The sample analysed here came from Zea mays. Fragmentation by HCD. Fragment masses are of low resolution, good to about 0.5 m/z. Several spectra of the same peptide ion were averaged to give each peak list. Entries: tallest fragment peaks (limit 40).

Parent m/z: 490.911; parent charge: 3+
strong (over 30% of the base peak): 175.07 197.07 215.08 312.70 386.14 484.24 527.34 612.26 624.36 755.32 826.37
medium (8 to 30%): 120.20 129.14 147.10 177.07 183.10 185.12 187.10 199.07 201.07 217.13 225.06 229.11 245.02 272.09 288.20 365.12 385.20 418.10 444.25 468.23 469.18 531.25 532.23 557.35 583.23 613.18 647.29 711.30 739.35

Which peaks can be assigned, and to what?
y(1) 175.07, a(2) 201.07, b(2) 229.11, y(3) 418.10, b(10)(2+) 527.34, y(4) 531.25, b(5) 532.23, y(10)(2+) 557.35, y(6) 755.32, y(7) 826.37

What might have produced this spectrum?
LDESSLASHLNER
Confidence in the match: very strong

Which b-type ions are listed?
b2, b5 and b10.